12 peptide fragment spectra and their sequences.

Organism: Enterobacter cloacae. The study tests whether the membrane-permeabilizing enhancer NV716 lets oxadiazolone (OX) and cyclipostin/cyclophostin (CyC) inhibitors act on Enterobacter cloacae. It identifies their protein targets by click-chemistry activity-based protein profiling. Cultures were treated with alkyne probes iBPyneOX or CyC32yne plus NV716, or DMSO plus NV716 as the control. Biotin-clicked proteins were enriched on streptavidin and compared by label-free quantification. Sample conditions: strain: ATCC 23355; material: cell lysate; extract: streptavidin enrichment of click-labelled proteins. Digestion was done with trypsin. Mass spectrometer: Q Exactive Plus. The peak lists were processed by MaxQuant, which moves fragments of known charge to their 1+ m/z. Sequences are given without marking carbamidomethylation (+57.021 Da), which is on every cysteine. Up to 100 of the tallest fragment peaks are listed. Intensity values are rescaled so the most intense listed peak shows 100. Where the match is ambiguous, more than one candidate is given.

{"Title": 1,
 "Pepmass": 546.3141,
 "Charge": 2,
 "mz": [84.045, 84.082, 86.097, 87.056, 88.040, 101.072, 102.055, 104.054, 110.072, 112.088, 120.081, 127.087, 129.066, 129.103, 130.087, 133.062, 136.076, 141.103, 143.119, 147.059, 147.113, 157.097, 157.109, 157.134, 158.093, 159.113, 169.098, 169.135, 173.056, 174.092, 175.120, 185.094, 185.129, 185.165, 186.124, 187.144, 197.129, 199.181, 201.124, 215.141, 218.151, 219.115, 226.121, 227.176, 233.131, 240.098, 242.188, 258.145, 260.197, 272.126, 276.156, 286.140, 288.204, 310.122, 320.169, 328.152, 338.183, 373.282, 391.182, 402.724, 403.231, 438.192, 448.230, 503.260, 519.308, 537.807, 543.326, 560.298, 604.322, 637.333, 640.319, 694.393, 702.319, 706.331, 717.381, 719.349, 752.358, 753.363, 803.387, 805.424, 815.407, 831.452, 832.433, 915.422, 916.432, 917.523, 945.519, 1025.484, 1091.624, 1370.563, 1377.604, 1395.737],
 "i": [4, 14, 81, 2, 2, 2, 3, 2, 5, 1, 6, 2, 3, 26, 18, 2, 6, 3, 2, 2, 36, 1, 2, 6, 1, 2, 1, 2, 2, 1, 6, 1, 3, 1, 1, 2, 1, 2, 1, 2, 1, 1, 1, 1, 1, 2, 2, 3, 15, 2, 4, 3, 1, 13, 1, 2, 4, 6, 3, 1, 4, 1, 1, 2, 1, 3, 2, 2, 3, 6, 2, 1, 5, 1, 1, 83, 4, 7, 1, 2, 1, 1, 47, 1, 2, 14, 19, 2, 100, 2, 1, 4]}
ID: RYAGVGDIIK (confidence 99%)
Formula: C49H82N14O14
Mass error: +0.1 ppm
Backbone bonds with an ion: 6 of 9
Fragment annotation:
ion	m/z
prec	1091.624
b7	719.349
immonium L/I	86.097
b8	832.433
y1	147.113
y1-18	129.103
b9	945.519
y1-17	130.087
y2	260.197
a9	917.523
immonium K-17	84.082
immonium Y	136.076
y3	373.282
b7-17	702.319
int GDI	286.140
prec-17(2+)	537.807
b6	604.322
int AG	129.066
int II-28	199.181
int GD	173.056
int VGD	272.126
immonium D	88.040
int AG-28	101.072
y2-18	242.188
b8-17	815.407
b4	448.230
immonium R-17	112.088
int GV	157.097
int II	227.176
b2	320.169

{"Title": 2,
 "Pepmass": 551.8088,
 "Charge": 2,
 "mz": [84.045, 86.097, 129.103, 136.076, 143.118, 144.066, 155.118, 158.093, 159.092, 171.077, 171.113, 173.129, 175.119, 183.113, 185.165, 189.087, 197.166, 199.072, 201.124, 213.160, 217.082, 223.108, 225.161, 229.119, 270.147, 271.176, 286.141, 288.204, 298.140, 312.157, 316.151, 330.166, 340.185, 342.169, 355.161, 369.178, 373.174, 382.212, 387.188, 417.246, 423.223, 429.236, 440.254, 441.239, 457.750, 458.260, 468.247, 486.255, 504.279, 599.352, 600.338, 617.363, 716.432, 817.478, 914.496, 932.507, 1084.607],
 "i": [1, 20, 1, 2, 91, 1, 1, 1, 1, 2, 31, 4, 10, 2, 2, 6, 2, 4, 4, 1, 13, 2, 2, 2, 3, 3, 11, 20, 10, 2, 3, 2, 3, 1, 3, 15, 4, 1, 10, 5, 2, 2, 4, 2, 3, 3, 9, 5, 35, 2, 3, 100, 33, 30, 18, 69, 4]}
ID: GIDTVLSELR (confidence 99%)
Formula: C47H83N13O17
Mass error: +0.1 ppm
Backbone bonds with an ion: 8 of 9
Fragment annotation:
ion	m/z
y5	617.363
a2	143.118
y8	932.507
y4	504.279
y6	716.432
b2	171.113
y7	817.478
immonium L/I	86.097
y2	288.204
y8-18	914.496
b4-18	369.178
int DT	217.082
b3	286.141
y1	175.119
b4	387.188
int DTV-18	298.140
b5-18	468.247
int DT-28	189.087
b5	486.255
y3	417.246
int TV-28	173.129
int TV	201.124
int DT-18	199.072
a5	458.260
int DTV	316.151
y2-17	271.176
y5-17	600.338
y8-18(2+)	457.750
int IDT-18	312.157
int TV-18	183.113
int IDT	330.166
int IDTV	429.236
int ID	229.119
int VL-28	185.165
y1-17	158.093
immonium E-18	84.045
int VL	213.160

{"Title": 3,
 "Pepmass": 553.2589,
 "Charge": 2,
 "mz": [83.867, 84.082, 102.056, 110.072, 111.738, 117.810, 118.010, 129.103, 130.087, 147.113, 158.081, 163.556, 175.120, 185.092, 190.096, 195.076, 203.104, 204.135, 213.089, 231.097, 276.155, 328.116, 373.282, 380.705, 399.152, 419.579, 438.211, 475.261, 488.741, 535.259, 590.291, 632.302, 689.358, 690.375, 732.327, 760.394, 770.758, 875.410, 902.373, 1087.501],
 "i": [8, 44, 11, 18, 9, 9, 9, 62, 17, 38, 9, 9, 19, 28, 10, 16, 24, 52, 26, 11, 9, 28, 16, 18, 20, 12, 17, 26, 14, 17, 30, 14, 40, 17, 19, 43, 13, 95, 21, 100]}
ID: ETDAVDRDGK (confidence 99%)
Formula: C43H72N14O20
Mass error: -1.3 ppm
Backbone bonds with an ion: 8 of 9
Fragment annotation:
ion	m/z
y8	875.410
y1-18	129.103
y2	204.135
immonium K-17	84.082
y7	760.394
y6	689.358
y1	147.113
y5	590.291
b3-18	328.116
b2-18	213.089
y4	475.261
a2	203.104
b8	902.373
b4-18	399.152
y7(2+)	380.705
y1-17	130.087
y8(2+)	438.211
y9(2+)	488.741
b2	231.097
a1	102.056

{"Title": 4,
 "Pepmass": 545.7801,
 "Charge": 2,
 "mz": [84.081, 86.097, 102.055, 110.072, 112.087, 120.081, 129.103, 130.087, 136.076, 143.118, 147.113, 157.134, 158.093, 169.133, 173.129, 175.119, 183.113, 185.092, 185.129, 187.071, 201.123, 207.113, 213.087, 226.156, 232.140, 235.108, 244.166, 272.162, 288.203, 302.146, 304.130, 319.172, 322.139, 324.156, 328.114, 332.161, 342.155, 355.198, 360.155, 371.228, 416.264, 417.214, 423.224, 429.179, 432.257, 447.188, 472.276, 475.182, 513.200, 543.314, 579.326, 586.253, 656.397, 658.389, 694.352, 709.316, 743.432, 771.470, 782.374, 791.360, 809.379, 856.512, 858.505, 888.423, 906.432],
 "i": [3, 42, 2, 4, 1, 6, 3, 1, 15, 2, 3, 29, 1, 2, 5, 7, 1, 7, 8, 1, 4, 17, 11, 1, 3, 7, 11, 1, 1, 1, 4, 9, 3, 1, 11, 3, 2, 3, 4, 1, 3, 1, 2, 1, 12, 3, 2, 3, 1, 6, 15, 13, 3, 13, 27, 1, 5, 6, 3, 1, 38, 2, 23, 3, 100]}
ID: ALPDDFLSGR (confidence 99%)
Formula: C48H75N13O16
Mass error: +0.2 ppm
Backbone bonds with an ion: 8 of 9
Fragment annotation:
ion	m/z
y8	906.432
immonium L/I	86.097
y7	809.379
a2	157.134
y6	694.352
y5	579.326
y4	432.257
int PDD	328.114
int PD	213.087
y3	319.172
b2	185.129
int PD-28	185.092
y1	175.119
immonium F	120.081
int LS-28	173.129
int LS	201.123
int PDDF	475.182
y8-18	888.423
y2	232.140
int LS-18	183.113
y1-17	158.093
immonium R-17	112.087
y3-17	302.146

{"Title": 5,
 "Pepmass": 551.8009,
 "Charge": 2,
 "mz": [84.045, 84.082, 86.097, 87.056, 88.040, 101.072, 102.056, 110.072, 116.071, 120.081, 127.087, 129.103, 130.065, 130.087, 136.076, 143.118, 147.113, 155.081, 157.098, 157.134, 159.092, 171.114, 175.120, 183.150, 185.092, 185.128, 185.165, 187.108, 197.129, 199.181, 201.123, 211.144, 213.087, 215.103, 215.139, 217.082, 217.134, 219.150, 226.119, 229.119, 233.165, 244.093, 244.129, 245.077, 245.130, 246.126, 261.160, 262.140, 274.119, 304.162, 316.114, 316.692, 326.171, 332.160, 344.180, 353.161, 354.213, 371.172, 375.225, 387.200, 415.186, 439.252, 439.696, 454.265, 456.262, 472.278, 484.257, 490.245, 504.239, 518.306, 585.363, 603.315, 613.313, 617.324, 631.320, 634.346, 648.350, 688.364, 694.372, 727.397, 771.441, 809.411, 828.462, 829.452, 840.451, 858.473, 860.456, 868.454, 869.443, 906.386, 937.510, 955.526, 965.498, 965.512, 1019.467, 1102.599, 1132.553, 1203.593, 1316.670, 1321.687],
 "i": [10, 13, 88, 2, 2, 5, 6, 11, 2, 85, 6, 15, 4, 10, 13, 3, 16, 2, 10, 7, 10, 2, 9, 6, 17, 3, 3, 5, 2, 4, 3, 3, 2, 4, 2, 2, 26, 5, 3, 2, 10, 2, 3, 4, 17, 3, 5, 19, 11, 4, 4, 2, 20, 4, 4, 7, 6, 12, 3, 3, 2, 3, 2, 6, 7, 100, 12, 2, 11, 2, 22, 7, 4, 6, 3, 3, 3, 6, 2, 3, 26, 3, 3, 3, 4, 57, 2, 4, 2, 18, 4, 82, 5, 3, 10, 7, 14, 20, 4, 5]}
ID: FPSWLPLDK (confidence 99%)
Formula: C55H79N11O13
Mass error: +1.2 ppm
Backbone bonds with an ion: 8 of 8
Fragment annotation:
ion	m/z
y4	472.278
immonium L/I	86.097
immonium F	120.081
y8	955.526
y7	858.473
y6	771.441
a2	217.134
y5	585.363
int PLD	326.171
y2	262.140
b2	245.130
int PS	185.092
y1	147.113
y1-18	129.103
immonium K-17	84.082
int PSW	371.172
int PSWL	484.257
int SW	274.119
int PS-28	157.098
y1-17	130.087
immonium W	159.092
int PSW-18	353.161
prec	1102.599
y4-18	454.265
int LP-28	183.150
y8-18	937.510
b3	332.160
b5-18	613.313
int LP	211.144
int SW-28	246.126
int LPLD	439.252
b5	631.320
int LD-28	201.123
y2-18	244.129
y3	375.225
int SWL	387.200
int LD	229.119
immonium D	88.040

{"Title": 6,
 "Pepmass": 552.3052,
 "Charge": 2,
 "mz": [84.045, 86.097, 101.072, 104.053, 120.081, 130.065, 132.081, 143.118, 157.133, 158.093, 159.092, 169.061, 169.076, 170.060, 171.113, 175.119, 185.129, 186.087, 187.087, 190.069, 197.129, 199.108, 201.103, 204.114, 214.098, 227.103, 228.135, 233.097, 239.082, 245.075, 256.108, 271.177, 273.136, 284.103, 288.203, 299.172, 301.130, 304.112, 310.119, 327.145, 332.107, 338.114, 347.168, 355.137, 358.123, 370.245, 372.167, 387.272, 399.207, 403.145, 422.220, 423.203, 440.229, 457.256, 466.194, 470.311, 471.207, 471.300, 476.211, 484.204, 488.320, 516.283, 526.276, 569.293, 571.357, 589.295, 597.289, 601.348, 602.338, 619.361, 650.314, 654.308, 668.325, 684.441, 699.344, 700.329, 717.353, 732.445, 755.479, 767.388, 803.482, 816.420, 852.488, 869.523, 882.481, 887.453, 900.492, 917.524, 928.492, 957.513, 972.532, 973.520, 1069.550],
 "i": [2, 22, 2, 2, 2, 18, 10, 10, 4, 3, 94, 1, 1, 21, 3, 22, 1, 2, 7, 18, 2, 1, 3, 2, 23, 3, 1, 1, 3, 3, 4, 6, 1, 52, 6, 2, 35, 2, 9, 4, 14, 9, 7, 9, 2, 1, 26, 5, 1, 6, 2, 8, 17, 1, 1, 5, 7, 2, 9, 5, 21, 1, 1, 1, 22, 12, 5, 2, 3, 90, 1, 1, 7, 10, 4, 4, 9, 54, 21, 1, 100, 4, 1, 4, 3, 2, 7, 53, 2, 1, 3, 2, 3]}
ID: WNAIMTVLR (confidence 99%)
Formula: C50H82N14O12S
Mass error: +0.1 ppm
Backbone bonds with an ion: 8 of 8
Fragment annotation:
ion	m/z
y7	803.482
immonium W	159.092
y5	619.361
y6	732.445
y8	917.524
b2-17	284.103
b2	301.130
b3	372.167
immonium L/I	86.097
y1	175.119
y4	488.320
b3-17	355.137
y8-17	900.492
y2-17	271.177
y2	288.203
y4-18	470.311
y3	387.272
int AI-28	157.133
y1-17	158.093
y5-17	602.338
int NAI	299.172
y5-18	601.348
immonium M	104.053
int NA	186.087
a2	273.136
int AI	185.129
y3-17	370.245
int MT	233.097

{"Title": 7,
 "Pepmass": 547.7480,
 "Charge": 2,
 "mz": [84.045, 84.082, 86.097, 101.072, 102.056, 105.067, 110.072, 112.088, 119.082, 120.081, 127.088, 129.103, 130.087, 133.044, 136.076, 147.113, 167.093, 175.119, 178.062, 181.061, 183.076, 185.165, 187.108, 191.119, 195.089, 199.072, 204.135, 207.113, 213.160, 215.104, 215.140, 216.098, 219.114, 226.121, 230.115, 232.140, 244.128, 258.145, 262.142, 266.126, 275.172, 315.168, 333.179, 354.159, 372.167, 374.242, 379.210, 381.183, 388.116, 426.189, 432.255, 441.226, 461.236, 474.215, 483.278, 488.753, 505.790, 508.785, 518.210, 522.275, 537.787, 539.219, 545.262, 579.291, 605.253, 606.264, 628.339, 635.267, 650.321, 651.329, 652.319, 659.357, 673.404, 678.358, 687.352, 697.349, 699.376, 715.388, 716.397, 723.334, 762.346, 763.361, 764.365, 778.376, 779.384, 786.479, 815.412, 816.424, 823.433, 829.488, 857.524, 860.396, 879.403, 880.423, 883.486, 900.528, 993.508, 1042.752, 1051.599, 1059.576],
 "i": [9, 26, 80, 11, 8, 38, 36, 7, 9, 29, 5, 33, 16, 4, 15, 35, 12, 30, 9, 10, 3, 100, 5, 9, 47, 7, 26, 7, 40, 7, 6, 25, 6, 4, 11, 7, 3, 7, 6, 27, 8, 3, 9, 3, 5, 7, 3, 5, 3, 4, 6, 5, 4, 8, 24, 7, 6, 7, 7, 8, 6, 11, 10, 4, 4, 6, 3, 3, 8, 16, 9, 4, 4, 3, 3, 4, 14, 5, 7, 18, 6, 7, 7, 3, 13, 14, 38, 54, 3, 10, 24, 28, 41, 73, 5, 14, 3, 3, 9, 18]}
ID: FSHFDGAADK (confidence 90%)
Formula: C49H67N13O16
Mass error: -1.3 ppm
Backbone bonds with an ion: 7 of 9
Fragment annotation:
ion	m/z
immonium H	110.072
y1	147.113
y1-18	129.103
immonium F	120.081
y8	860.396
immonium K-17	84.082
y7	723.334
y1-17	130.087
y3	333.179
y9(2+)	474.215
a2	207.113
y2	262.142
b3	372.167
y5	461.236
y3-18	315.168
y2-18	244.128
b3-18	354.159

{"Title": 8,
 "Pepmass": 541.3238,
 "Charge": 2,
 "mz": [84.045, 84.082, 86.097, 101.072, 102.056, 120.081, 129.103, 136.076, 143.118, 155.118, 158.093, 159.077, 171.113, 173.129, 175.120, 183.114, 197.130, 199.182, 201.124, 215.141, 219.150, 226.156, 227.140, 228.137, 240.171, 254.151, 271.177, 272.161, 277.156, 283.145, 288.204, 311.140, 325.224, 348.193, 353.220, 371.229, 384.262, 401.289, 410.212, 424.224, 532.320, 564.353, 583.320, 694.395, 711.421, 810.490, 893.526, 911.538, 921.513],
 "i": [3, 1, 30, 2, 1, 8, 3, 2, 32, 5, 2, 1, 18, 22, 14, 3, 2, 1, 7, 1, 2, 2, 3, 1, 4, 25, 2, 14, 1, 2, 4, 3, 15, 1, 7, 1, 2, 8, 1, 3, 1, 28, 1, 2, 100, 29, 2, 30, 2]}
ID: GLTVFYLLR (confidence 99%)
Formula: C53H84N12O12
Mass error: -0.1 ppm
Backbone bonds with an ion: 7 of 8
Fragment annotation:
ion	m/z
y5	711.421
a2	143.118
immonium L/I	86.097
y7	911.538
y6	810.490
y4	564.353
b3-18	254.151
int TV-28	173.129
b2	171.113
b3	272.161
y1	175.120
immonium F	120.081
y3	401.289
b4-18	353.220
int TV	201.124
y2	288.204
int FY	311.140
int TV-18	183.114
int FYL	424.224
y2-17	271.177
int FY-28	283.145
immonium Y	136.076
y3-17	384.262
int LT-18	197.130
y7-18	893.526
y5-17	694.395
y1-17	158.093
prec-18(2+)	532.320
int TVF	348.193
int VFY	410.212
b4	371.229
int LT	215.141
int YL	277.156

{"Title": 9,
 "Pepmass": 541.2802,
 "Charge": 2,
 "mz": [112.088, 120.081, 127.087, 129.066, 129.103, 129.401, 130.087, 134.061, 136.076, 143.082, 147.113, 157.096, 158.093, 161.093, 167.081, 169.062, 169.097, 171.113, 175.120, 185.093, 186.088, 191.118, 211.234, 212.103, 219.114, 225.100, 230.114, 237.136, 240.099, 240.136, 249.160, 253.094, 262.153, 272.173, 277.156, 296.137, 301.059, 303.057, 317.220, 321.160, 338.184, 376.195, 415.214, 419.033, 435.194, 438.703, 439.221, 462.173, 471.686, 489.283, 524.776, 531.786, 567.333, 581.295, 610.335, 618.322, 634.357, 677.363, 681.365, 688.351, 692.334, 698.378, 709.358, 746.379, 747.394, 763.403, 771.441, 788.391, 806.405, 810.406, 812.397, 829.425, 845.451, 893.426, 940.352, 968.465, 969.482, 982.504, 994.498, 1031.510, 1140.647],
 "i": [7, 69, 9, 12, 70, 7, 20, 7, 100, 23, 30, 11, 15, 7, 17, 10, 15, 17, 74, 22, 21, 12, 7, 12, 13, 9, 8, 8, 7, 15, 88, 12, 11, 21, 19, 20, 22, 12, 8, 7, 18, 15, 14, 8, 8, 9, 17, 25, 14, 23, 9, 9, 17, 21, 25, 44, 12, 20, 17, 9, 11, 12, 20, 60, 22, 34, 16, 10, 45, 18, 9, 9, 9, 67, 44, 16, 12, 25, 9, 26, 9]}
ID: LGTTQAAYEK (confidence 99%)
Formula: C47H76N12O17
Mass error: +0.7 ppm
Backbone bonds with an ion: 8 of 9
Fragment annotation:
ion	m/z
immonium Y	136.076
y1-18	129.103
y8-18	893.426
b8	806.405
y1	147.113
y5	581.295
y6	709.358
y1-17	130.087
y7	810.406
y3	439.221
b2	171.113
y9	968.465
y6-17	692.334
b8-18	788.391

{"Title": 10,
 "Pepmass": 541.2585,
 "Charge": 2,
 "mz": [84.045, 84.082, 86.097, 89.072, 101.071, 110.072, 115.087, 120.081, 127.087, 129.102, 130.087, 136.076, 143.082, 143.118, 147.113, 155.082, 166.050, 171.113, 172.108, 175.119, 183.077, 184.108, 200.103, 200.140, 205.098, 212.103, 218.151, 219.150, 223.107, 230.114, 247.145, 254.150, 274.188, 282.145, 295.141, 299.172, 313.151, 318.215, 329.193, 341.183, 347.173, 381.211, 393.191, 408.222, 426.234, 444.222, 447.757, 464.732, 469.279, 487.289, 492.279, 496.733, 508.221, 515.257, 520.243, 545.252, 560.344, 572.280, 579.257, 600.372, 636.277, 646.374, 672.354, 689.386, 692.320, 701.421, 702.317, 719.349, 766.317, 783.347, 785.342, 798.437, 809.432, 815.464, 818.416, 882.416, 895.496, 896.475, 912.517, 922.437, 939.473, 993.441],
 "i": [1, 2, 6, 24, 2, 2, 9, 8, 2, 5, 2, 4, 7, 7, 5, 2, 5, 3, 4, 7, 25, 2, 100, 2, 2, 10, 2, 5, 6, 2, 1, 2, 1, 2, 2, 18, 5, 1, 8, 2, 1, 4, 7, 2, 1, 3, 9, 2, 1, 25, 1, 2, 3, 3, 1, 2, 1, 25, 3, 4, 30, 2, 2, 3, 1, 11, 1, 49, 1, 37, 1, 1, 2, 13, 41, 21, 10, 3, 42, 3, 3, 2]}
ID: AQVFGADAM(ox)R (confidence 99%)
Formula: C45H72N14O15S
Mass error: +0.2 ppm
Backbone bonds with an ion: 7 of 9
Fragment annotation:
ion	m/z
b2	200.103
y7-64	719.349
y8-64	818.416
y7	783.347
y6	636.277
b2-17	183.077
y6-64	572.280
y8	882.416
b3	299.172
immonium F	120.081
y3-64	329.193
y1	175.119
y3	393.191
a2	172.108
y4	508.221
y4-64	444.222
y5-64	515.257
y5	579.257
immonium Q	101.071
b3-17	282.145
y9-18(2+)	496.733
y9-17	993.441
immonium Q-17	84.045
y7-17	766.317

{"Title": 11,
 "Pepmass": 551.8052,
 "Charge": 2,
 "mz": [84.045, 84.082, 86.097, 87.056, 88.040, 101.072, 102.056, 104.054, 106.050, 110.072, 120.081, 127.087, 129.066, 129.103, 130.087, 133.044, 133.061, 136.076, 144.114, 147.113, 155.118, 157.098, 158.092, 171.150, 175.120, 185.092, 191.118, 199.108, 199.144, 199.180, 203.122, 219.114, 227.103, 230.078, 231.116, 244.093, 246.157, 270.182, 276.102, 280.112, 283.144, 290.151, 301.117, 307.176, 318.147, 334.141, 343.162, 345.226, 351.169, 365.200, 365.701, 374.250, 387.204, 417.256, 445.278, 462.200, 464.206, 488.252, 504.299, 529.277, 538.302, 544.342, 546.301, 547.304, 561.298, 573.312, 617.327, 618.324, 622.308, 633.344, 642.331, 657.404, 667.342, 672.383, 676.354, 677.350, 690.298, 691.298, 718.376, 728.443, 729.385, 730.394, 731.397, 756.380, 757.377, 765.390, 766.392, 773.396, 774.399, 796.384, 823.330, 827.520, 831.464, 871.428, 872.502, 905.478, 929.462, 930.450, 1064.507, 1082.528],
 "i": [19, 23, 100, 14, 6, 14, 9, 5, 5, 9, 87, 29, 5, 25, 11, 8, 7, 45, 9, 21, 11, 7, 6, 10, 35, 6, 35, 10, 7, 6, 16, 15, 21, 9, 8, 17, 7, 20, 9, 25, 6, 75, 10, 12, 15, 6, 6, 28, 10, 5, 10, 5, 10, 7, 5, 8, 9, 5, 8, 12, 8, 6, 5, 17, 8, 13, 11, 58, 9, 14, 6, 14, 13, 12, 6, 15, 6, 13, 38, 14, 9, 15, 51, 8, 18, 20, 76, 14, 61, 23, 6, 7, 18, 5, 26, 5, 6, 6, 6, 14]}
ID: VMSLVNAAAAR (confidence 99%)
Formula: C46H83N15O14S
Mass error: -0.6 ppm
Backbone bonds with an ion: 6 of 10
Fragment annotation:
ion	m/z
immonium L/I	86.097
a3	290.151
y1	175.120
y9	872.502
a2	203.122
b3	318.147
immonium N	87.056
y6	573.312
y7	672.383
b2	231.116
y2	246.157
y1-17	158.092
immonium M	104.054

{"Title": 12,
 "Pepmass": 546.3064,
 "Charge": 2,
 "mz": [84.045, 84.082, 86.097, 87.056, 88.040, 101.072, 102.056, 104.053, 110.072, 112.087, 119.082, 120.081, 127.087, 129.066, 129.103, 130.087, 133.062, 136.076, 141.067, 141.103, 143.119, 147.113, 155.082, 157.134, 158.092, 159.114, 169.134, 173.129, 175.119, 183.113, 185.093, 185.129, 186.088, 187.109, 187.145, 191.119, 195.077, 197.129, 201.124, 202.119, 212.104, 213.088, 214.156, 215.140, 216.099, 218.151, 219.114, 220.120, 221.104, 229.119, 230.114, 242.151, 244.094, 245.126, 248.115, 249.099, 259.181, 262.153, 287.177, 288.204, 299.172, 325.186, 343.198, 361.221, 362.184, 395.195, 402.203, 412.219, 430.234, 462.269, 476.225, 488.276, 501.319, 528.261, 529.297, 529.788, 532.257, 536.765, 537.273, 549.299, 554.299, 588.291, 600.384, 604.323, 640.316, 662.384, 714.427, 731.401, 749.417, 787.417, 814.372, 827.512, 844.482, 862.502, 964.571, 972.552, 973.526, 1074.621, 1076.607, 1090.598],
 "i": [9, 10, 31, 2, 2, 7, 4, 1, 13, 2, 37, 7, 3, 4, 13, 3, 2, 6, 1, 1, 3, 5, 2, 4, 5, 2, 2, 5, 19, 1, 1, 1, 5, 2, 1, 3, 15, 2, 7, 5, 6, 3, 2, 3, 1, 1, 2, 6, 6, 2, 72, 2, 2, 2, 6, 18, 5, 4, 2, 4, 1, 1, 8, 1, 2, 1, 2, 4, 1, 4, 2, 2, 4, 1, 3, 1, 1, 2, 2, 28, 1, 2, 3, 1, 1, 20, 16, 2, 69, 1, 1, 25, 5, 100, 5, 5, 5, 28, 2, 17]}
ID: TQLSISTVSR (confidence 99%)
Formula: C45H82N14O17
Mass error: +0.0 ppm
Backbone bonds with an ion: 8 of 9
Fragment annotation:
ion	m/z
y8	862.502
b2	230.114
y7	749.417
immonium L/I	86.097
y5	549.299
y6	662.384
y1	175.119
immonium Q-17	84.045
b3	343.198
int LS	201.124
immonium Q	101.072
b2-18	212.104
a2	202.119
y9-18	972.552
y9-17	973.526
int LS-28	173.129
y1-17	158.092
y2	262.153
b4-18	412.219
y4	462.269
b2-17	213.088
immonium R-17	112.087
b7	731.401
y2-17	245.126
int VS-28	159.114
int QL-28	214.156
int QL	242.151
int VS	187.109
b4	430.234
int LS-18	183.113
b3-18	325.186
y3	361.221